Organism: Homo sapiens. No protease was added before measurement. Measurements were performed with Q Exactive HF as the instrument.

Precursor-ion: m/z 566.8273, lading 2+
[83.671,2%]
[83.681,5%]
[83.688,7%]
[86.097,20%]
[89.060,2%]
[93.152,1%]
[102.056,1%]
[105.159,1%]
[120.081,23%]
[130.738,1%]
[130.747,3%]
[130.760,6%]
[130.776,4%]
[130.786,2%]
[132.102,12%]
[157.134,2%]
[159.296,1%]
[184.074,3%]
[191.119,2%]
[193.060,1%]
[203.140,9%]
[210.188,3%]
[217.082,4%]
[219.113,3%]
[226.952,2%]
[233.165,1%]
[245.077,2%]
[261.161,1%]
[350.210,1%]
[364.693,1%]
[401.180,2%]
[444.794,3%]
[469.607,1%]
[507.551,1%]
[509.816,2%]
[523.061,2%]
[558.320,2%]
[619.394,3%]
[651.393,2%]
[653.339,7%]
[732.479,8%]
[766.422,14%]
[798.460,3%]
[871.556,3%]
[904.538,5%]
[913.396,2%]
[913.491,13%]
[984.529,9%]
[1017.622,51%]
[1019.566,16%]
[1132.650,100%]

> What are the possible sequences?
DERLRIFAL
Estimated probability: 0.99

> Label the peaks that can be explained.
86.10	Imm-L/I
102.06	Imm-E
120.08	Imm-F
132.10	y1
191.12	internal FA-CO
203.14	y2
217.08	a2
219.11	internal FA
233.17	internal IF-CO
245.08	b2
261.16	internal IF
350.21	y3
401.18	b3
444.79	y7++
558.32	prec-NH3++
619.39	y5
653.34	b5-NH3
732.48	y6
766.42	b6-NH3
871.56	y7-NH3
913.49	b7-NH3
984.53	b8-NH3
1017.62	y8
1132.65	prec